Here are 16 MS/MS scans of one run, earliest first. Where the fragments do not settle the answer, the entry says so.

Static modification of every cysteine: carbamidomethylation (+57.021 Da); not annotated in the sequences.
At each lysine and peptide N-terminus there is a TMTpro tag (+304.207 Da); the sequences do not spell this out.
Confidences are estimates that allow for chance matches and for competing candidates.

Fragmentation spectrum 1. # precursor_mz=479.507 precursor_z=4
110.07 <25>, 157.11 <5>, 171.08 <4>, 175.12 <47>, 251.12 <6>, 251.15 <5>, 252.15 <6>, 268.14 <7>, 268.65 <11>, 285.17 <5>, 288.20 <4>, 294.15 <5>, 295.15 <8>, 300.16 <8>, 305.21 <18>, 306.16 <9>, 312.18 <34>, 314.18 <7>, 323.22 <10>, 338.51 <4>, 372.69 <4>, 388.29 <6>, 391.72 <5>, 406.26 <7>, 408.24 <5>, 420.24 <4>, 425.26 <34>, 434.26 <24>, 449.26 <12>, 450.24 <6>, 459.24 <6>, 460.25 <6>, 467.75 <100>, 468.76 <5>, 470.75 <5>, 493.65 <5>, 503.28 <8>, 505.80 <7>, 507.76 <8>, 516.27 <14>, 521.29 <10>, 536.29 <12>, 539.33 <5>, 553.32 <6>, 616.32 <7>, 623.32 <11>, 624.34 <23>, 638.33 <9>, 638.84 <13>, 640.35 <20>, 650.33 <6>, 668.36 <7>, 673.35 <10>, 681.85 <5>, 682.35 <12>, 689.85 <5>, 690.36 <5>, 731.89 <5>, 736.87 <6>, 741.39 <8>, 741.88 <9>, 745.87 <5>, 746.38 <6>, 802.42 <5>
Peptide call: ESEQRPPFSQLHR (99%)
Modified residues: only the fixed ones | Chemical formula: C77[13C]7H132N24[15N]2O25 | Theoretical neutral mass: 1914.0032 Da | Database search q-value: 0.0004
Assignments: 110.07 imm H; 157.11 y1-H2O; 175.12 y1; 251.15 int. LH; 268.65 y4-NH3++; 285.17 int. QR; 295.15 y2-NH3; 305.21 cleaved tag; 312.18 y2; 406.26 a1; 408.24 y3-NH3; 425.26 y3; 434.26 b1; 459.24 b5-NH3++; 467.75 b5++; 503.28 b2-H2O; 507.76 b6-NH3++; 516.27 b6++; 521.29 b2; 536.29 y4-NH3; 553.32 y4; 623.32 y5-NH3; 624.34 y10-H2O++; 638.33 b8++; 638.84 b8++ 13C; 640.35 y5; 650.33 b3; 673.35 b9-NH3++; 681.85 b9++; 736.87 b10-H2O++; 741.39 y12++; 745.87 b10++; 746.38 b10++ 13C; 802.42 b11++

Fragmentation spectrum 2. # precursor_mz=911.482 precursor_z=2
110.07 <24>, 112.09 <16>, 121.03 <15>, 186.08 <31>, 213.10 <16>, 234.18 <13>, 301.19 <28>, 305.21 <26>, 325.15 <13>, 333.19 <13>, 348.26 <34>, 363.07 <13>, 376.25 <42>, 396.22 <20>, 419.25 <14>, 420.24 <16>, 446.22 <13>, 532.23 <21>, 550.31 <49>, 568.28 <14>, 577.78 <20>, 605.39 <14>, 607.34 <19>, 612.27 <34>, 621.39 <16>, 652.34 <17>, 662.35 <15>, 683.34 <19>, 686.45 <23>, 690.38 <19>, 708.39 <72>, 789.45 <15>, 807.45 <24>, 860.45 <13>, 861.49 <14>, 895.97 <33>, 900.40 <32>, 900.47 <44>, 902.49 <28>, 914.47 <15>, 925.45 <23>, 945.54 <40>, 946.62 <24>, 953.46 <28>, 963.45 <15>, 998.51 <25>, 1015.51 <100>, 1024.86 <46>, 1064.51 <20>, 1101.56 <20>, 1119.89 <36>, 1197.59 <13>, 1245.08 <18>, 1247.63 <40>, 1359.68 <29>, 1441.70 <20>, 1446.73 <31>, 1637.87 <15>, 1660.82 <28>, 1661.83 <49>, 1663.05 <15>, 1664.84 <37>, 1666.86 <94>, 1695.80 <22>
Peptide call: ASSASVPAVGASAEGTR (90%)
Modified residues: only the fixed ones | Chemical formula: C69[13C]7H129N21[15N]2O28 | Theoretical neutral mass: 1820.9553 Da | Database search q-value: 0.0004
Assignments: 112.09 imm R-NH3; 305.21 cleaved tag; 333.19 y3; 348.26 a1; 376.25 b1; 396.22 int. PAVGA; 550.31 b3; 690.38 b5-H2O; 708.39 b5; 789.45 b6-H2O; 807.45 b6; 900.47 y10-H2O; 902.49 p-H2O++; 1015.51 y11; 1359.68 y15; 1446.73 y16

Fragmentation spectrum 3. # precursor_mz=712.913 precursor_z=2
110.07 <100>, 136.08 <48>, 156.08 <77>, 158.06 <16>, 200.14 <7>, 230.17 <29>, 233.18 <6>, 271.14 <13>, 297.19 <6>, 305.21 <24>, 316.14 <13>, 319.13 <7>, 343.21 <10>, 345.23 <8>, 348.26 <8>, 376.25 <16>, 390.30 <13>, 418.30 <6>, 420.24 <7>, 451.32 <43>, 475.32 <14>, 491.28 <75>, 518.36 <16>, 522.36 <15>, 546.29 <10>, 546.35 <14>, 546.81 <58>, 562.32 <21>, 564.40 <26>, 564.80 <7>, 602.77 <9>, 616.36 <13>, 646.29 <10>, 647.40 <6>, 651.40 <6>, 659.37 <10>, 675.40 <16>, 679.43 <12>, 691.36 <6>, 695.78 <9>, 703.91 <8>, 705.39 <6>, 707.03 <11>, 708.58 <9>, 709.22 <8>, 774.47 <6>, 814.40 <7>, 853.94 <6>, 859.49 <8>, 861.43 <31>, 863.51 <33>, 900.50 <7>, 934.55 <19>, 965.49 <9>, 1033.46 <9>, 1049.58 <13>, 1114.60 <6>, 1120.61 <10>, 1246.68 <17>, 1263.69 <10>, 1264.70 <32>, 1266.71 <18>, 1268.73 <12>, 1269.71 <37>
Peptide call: ADAPSDLK (99%)
Modified residues: only the fixed ones | Chemical formula: C50[13C]14H107N11[15N]4O20 | Theoretical neutral mass: 1423.8168 Da | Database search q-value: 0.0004
Assignments: 305.21 cleaved tag; 348.26 a1; 376.25 b1; 451.32 y1; 491.28 b2; 562.32 b3; 564.40 y2; 659.37 b4; 679.43 y3; 703.91 p-H2O++; 861.43 b6; 863.51 y5; 934.55 y6; 1049.58 y7

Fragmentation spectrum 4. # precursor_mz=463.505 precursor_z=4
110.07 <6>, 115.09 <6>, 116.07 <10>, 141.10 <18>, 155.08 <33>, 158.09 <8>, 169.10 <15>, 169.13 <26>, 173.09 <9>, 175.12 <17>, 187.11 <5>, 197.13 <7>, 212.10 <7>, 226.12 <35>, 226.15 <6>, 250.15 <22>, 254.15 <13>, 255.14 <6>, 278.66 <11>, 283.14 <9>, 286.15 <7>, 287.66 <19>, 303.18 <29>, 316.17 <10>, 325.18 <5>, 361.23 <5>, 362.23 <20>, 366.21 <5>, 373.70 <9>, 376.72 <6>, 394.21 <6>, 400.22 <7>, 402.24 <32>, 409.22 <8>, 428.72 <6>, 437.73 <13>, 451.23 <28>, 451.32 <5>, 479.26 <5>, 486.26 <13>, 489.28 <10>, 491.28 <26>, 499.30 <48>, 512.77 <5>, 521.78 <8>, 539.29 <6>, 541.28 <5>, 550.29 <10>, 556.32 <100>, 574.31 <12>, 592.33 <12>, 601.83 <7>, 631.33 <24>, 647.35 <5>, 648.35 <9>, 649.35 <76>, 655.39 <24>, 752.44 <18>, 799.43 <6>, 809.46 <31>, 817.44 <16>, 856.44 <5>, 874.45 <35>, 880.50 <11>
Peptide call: GETGPAGPAGPVGPVGAR (99%)
Modified residues: only the fixed ones | Chemical formula: C74[13C]7H132N22[15N]2O25 | Theoretical neutral mass: 1849.9971 Da | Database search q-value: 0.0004
Assignments: 141.10 int. PA-CO; 155.08 int. GP; 158.09 y1-NH3; 169.10 int. PA; 169.13 int. PV-CO; 175.12 y1; 197.13 int. PV; 226.12 int. GPA; 250.15 y5++; 254.15 int. GPV; 283.14 int. GPAG; 286.15 y3-NH3; 303.18 y3; 362.23 b1; 376.72 y8++; 402.24 y4; 451.23 int. PAGPAG; 479.26 int. PAGPVG; 489.28 y11++; 491.28 b2; 499.30 y5; 539.29 y6-NH3; 556.32 y6; 574.31 b3-H2O; 592.33 b3; 601.83 y14++; 631.33 b4-H2O; 649.35 b4; 655.39 y7; 752.44 y8; 799.43 b6-H2O; 809.46 y9; 817.44 b6; 856.44 b7-H2O; 874.45 b7; 880.50 y10

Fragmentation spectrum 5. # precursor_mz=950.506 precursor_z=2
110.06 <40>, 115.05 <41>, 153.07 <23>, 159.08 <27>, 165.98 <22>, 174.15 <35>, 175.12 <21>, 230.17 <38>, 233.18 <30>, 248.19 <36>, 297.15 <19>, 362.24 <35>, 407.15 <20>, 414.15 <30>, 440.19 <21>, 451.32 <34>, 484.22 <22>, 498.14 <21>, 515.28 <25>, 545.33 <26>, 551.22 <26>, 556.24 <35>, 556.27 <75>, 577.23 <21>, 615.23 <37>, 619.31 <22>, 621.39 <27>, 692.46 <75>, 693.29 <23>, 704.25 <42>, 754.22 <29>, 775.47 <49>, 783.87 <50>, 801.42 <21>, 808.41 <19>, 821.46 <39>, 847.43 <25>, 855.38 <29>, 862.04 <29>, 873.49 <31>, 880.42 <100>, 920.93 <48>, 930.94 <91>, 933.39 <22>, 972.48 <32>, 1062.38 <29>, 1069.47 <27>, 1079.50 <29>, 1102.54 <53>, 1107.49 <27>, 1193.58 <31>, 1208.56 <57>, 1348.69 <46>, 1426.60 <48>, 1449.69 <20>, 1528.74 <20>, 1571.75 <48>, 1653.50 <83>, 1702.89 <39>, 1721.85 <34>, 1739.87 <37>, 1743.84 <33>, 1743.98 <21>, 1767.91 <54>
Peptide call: QNSDMQAELQK (90%)
Modified residues: only the fixed ones | Chemical formula: C67[13C]14H136N18[15N]4O27S | Theoretical neutral mass: 1899.0017 Da | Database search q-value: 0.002
Assignments: 451.32 y1; 692.46 y3; 880.42 b5; 1079.50 b7; 1208.56 b8; 1449.69 b10

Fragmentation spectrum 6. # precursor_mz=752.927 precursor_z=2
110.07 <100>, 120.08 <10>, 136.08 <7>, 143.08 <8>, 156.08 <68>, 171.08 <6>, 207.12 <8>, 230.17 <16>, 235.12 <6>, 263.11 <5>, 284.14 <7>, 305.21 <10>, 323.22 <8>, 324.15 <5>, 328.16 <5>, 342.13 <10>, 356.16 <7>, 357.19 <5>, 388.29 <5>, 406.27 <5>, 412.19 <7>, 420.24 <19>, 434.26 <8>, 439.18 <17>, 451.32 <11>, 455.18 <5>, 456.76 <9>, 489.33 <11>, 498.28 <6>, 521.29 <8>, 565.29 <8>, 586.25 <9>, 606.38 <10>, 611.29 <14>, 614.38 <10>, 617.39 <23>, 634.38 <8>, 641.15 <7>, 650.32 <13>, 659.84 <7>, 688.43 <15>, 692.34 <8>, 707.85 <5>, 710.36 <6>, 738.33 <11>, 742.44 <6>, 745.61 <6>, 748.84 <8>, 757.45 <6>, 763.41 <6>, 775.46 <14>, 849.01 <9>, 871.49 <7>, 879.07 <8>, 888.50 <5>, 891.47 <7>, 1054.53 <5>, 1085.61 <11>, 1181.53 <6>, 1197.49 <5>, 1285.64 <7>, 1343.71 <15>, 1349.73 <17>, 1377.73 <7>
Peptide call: DTIEQYK (99%)
Modified residues: only the fixed ones | Chemical formula: C55[13C]14H111N11[15N]4O21 | Theoretical neutral mass: 1503.8430 Da | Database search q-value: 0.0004
Assignments: 136.08 imm Y; 305.21 cleaved tag; 420.24 b1; 451.32 y1; 521.29 b2; 606.38 a3; 614.38 y2; 634.38 b3; 742.44 y3; 763.41 b4; 871.49 y4; 891.47 b5; 1054.53 b6; 1085.61 y6

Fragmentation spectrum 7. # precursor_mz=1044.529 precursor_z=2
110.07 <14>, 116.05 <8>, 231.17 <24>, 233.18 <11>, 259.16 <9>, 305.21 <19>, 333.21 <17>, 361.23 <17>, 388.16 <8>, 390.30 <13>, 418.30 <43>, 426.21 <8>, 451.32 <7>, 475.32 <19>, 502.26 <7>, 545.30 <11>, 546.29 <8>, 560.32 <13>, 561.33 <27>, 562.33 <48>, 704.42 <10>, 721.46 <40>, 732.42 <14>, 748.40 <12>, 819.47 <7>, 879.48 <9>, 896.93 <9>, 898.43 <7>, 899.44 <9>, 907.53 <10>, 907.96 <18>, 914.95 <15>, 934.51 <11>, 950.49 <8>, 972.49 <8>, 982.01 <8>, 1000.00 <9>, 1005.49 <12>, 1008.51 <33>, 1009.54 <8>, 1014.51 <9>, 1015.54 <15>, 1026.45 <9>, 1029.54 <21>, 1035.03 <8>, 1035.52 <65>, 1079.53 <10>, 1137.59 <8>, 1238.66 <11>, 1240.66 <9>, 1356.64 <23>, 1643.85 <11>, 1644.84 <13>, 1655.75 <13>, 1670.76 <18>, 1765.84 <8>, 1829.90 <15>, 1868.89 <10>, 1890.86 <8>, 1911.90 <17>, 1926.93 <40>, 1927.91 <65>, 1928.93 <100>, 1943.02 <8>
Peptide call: LSVEEFFMDLHNFR (60%)
Assignments: 110.07 imm H; 305.21 cleaved tag; 390.30 a1; 418.30 b1; 1009.54 b6; 1035.52 p-H2O++; 1079.53 y8; 1670.76 y13

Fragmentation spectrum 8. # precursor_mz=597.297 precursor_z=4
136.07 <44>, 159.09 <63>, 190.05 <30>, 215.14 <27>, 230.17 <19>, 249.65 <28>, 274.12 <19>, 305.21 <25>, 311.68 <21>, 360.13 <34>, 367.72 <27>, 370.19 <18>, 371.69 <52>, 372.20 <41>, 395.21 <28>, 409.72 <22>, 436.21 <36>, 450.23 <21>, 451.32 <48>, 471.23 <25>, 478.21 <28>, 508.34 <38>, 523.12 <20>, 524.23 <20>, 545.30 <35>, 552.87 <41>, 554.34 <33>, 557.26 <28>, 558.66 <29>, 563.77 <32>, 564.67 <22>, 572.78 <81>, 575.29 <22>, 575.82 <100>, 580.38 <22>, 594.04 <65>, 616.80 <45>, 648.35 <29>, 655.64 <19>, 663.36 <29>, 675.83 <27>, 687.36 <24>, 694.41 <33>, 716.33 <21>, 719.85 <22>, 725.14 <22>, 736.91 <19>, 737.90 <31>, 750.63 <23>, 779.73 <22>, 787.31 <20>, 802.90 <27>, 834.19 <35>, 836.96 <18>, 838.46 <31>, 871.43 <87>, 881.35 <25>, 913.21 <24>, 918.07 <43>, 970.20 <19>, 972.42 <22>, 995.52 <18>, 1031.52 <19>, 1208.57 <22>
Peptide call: HGDQEICAQYWGEGK (90%)
Modified residues: only the fixed ones | Chemical formula: C92[13C]14H158N24[15N]4O32S | Theoretical neutral mass: 2385.1669 Da | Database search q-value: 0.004
Assignments: 136.07 imm Y; 159.09 imm W; 305.21 cleaved tag; 360.13 int. CAQ; 371.69 b4++; 436.21 b5++; 451.32 y1; 478.21 int. QYW; 508.34 y2; 563.77 b7-H2O++; 572.78 b7++; 694.41 y4; 871.43 b5

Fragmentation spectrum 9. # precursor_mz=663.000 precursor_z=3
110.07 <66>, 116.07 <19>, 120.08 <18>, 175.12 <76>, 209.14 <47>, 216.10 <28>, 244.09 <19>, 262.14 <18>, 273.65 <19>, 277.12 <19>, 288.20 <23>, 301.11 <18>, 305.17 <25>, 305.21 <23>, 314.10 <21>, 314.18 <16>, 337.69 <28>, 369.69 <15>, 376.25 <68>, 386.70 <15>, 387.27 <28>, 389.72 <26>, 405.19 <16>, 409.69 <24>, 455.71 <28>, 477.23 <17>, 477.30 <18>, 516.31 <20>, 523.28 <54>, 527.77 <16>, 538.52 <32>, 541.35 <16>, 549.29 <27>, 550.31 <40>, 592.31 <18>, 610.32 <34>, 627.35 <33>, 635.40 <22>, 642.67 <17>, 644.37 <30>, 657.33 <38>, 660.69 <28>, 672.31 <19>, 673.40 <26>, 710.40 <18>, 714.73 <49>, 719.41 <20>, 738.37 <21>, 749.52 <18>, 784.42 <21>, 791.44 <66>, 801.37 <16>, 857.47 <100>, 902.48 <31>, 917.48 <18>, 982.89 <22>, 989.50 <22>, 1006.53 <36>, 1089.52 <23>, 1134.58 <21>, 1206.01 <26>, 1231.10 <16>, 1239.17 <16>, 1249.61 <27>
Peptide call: AM(+15.99)SQDGASQFQEVIR (99%)
Modified residues: oxidation on M2 | Chemical formula: C77[13C]7H136N22[15N]2O29S | Theoretical neutral mass: 1985.9801 Da | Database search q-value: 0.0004
Assignments: 120.08 imm F; 175.12 y1; 216.10 int. GAS; 288.20 y2; 301.11 int. QDG; 305.21 cleaved tag; 314.18 y5-NH3++; 376.25 b1; 387.27 y3; 516.31 y4; 523.28 b2; 592.31 b3-H2O; 610.32 b3; 627.35 y5-NH3; 644.37 y5; 657.33 p-NH3+++; 738.37 b4; 791.44 y6; 989.50 y8-NH3; 1006.53 y8; 1134.58 y10; 1249.61 y11

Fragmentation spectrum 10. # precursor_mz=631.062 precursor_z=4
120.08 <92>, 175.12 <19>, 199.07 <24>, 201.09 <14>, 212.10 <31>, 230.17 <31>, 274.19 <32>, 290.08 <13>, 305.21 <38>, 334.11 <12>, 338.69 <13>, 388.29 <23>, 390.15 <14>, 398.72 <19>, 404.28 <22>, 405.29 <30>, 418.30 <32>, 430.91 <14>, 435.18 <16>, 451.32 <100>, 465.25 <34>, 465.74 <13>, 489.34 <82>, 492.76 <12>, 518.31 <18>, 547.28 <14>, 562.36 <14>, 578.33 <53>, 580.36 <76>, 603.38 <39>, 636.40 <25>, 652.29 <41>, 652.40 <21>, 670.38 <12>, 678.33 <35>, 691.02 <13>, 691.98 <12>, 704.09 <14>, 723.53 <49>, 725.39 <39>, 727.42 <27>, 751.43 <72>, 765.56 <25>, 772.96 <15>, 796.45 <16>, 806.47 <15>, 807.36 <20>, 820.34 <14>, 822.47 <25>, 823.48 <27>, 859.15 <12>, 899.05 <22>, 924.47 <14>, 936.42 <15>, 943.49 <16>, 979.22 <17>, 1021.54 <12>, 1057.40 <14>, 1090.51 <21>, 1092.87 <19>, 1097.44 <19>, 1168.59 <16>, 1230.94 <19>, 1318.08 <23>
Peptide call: IAFDAESEPNNSSGSMEK (90%)
Modified residues: only the fixed ones | Chemical formula: C94[13C]14H171N23[15N]4O39S | Theoretical neutral mass: 2520.2299 Da | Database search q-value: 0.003
Assignments: 120.08 imm F; 305.21 cleaved tag; 418.30 b1; 451.32 y1; 489.34 b2; 562.36 y2-H2O; 580.36 y2; 636.40 b3; 751.43 b4; 822.47 b5; 924.47 y6-H2O

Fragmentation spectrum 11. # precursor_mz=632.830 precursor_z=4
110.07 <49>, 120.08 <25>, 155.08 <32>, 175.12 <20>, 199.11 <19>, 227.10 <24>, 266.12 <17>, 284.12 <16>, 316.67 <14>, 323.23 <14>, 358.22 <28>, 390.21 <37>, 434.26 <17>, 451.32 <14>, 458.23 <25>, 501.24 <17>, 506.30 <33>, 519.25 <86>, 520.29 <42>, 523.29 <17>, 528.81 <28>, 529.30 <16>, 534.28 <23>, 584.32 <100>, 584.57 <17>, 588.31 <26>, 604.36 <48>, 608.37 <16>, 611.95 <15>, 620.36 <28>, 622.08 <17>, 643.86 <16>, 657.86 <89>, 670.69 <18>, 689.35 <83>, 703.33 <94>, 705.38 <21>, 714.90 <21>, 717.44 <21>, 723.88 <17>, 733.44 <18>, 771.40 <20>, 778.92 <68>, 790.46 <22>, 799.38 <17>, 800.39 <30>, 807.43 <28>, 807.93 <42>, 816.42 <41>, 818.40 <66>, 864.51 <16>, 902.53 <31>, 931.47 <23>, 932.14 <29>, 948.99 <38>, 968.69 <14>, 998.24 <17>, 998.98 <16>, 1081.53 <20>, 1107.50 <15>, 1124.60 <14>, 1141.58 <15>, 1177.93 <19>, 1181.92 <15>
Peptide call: EGILGQHQFLEGPEGIENTR (99%)
Modified residues: only the fixed ones | Chemical formula: C104[13C]7H175N29[15N]2O36 | Theoretical neutral mass: 2527.2992 Da | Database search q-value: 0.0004
Assignments: 110.07 imm H; 120.08 imm F; 155.08 int. GP; 175.12 y1; 199.11 int. PE-CO; 227.10 int. PE; 266.12 int. QH; 284.12 int. EGP; 316.67 y5++; 390.21 y3; 434.26 b1; 458.23 y8++; 501.24 y4-H2O; 519.25 y4; 520.29 b7++; 584.32 b8++; 604.36 b3; 657.86 b9++; 689.35 y6; 717.44 b4; 778.92 b11++; 800.39 y7-H2O; 807.43 b12++; 807.93 b12++ 13C; 818.40 y7; 902.53 b6; 948.99 b15++

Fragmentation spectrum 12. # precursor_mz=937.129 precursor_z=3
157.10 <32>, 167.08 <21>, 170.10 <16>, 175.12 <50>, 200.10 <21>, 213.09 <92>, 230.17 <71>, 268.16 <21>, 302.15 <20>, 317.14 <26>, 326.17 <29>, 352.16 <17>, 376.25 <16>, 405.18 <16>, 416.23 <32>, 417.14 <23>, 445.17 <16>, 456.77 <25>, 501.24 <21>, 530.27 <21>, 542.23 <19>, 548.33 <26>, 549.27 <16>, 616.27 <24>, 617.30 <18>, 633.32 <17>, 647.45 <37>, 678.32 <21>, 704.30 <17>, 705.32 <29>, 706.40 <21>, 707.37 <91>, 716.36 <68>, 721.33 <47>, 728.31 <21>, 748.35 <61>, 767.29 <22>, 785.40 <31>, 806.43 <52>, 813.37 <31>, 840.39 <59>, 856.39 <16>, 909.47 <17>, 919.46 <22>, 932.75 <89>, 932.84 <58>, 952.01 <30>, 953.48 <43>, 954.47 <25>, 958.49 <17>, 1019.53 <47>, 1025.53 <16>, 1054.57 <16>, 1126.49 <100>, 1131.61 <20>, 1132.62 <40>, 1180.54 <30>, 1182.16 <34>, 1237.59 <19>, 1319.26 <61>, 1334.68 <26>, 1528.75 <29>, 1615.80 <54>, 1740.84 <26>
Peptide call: AAEMVPDLPSPPM(+15.99)EAPAPASNPSGR (90%)
Modified residues: oxidation on M13 | Chemical formula: C114[13C]7H194N30[15N]2O40S2 | Theoretical neutral mass: 2808.3747 Da | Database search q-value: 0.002
Assignments: 175.12 y1; 200.10 y4-NH3++; 302.15 y3-NH3; 376.25 b1; 416.23 y4; 530.27 y5; 548.33 a3; 617.30 y6; 707.37 b4; 785.40 y8; 806.43 b5; 953.48 y10; 1131.61 b8

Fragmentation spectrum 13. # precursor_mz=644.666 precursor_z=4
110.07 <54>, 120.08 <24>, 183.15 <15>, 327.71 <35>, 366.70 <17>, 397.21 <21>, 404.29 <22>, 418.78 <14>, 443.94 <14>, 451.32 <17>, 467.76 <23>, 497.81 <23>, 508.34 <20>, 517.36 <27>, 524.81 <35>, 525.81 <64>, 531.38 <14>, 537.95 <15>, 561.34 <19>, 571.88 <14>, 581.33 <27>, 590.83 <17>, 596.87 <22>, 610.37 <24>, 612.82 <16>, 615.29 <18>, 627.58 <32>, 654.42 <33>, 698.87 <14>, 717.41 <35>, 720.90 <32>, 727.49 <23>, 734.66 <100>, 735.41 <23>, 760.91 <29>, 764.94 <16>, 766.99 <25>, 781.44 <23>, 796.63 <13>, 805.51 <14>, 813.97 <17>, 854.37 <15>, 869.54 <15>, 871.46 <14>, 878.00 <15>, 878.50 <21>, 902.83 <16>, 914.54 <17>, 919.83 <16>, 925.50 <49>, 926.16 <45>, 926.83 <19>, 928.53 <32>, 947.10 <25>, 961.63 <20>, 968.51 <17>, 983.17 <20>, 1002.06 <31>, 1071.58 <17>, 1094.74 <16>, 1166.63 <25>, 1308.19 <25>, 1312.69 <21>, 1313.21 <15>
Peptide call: VLHPLEGAVVIIFKK (90%)
Modified residues: only the fixed ones | Chemical formula: C105[13C]21H210N22[15N]6O27 | Theoretical neutral mass: 2574.6447 Da | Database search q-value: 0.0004
Assignments: 110.07 imm H; 120.08 imm F; 327.71 b3++; 397.21 int. PLEG; 404.29 b1; 451.32 y1; 517.36 b2; 525.81 b7++; 561.34 b8++; 654.42 b3

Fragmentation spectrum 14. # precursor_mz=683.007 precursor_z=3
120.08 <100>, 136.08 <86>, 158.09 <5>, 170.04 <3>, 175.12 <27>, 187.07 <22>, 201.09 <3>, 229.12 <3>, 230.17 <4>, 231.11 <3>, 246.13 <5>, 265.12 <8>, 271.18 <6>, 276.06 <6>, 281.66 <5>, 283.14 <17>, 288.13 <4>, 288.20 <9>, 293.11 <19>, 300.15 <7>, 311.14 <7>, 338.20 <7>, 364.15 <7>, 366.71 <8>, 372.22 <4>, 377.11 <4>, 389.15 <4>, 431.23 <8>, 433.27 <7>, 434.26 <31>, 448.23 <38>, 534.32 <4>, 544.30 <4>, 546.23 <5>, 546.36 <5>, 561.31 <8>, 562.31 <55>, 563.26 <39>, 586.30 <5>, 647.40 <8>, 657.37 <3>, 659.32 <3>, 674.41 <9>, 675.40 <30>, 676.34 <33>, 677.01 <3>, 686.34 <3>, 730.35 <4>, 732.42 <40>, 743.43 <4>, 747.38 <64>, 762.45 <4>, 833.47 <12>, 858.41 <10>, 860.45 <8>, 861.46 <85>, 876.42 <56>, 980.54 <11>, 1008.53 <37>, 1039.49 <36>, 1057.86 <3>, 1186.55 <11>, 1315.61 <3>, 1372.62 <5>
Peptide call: EQLGEFYEALDCLR (99%)
Modified residues: only the fixed ones | Chemical formula: C84[13C]7H140N20[15N]2O29S | Theoretical neutral mass: 2046.0053 Da | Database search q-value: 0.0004
Assignments: 120.08 imm F; 136.08 imm Y; 158.09 y1-NH3; 175.12 y1; 187.07 int. GE; 201.09 int. EA; 229.12 int. LD; 265.12 int. YE-CO; 271.18 y2-NH3; 276.06 int. DC; 283.14 int. FY-CO; 288.20 y2; 293.11 int. YE; 300.15 int. LGE; 311.14 int. FY; 364.15 int. YEA; 389.15 int. LDC; 434.26 b1; 448.23 y3; 534.32 a2; 544.30 b2-H2O; 546.23 y4-NH3; 562.31 b2; 563.26 y4; 647.40 a3; 659.32 y5-NH3; 675.40 b3; 676.34 y5; 677.01 p-H2O+++; 730.35 y6-NH3; 732.42 b4; 747.38 y6; 833.47 a5; 858.41 y7-H2O; 861.46 b5; 876.42 y7; 980.54 a6; 1008.53 b6; 1039.49 y8; 1186.55 y9; 1315.61 y10; 1372.62 y11

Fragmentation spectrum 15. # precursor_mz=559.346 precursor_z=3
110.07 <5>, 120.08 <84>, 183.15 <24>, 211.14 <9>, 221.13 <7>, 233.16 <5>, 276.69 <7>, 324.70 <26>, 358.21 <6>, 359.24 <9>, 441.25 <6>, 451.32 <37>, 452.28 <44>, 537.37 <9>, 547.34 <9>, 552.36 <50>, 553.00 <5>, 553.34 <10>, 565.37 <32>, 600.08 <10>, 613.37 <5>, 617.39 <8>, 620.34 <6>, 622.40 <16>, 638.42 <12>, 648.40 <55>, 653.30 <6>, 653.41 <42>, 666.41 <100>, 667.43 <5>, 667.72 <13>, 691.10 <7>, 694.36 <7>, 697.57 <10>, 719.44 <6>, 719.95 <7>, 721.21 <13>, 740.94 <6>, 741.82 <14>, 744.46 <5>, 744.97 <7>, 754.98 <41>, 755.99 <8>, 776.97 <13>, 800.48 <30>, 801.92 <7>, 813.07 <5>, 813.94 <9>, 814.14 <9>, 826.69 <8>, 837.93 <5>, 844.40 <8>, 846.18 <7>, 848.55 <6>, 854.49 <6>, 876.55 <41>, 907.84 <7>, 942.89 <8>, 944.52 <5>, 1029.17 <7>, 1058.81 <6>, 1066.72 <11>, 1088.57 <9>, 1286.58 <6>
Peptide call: FLTPLFTTK (99%)
Modified residues: only the fixed ones | Chemical formula: C69[13C]14H132N12[15N]4O19 | Theoretical neutral mass: 1675.0206 Da | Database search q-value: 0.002
Assignments: 120.08 imm F; 183.15 int. PL-CO; 211.14 int. PL; 276.69 y2++; 358.21 int. PLF; 451.32 y1; 452.28 b1; 537.37 a2; 552.36 y2; 553.34 p-H2O+++; 565.37 b2; 638.42 a3; 648.40 b3-H2O; 653.41 y3; 666.41 b3; 800.48 y4; 848.55 a5; 876.55 b5

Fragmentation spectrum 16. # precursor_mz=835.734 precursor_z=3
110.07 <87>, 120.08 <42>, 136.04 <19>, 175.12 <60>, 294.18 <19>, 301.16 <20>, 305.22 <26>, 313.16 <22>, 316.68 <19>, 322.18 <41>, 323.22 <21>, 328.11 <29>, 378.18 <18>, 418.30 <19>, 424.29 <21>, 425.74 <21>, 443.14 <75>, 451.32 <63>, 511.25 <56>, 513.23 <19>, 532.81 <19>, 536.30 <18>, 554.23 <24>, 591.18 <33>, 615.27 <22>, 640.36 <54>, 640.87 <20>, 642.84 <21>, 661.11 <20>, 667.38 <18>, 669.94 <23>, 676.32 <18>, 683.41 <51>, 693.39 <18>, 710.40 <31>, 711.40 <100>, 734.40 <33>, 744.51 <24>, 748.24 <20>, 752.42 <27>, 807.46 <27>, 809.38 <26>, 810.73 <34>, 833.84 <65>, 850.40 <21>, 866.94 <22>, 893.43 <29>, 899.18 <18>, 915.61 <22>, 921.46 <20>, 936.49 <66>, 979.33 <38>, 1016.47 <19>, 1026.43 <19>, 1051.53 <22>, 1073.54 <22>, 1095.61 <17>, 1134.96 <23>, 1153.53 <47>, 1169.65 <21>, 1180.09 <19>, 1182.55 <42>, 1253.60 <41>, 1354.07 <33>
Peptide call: FTSAPDDDVAMDEPFLQFR (99%)
Modified residues: only the fixed ones | Chemical formula: C106[13C]7H166N24[15N]2O36S | Theoretical neutral mass: 2504.1854 Da | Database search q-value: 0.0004
Assignments: 120.08 imm F; 175.12 y1; 305.22 cleaved tag; 322.18 y2; 328.11 int. PDD; 424.29 a1; 443.14 int. PDDD; 640.36 b3; 693.39 b4-H2O; 710.40 y5; 711.40 b4; 807.46 y6; 936.49 y7; 1051.53 y8; 1153.53 b8; 1182.55 y9; 1253.60 y10

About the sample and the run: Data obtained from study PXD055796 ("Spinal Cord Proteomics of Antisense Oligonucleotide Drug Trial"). The analysed material came from Homo sapiens. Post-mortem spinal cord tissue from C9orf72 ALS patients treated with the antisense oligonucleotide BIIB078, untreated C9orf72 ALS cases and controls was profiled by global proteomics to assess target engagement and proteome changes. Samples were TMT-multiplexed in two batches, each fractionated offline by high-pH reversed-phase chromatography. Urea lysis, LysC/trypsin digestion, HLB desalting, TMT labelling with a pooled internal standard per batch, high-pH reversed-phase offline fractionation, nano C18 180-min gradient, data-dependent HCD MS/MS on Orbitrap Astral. Digestion enzyme: trypsin. Recorded with HCD fragmentation (instrument: Orbitrap Astral).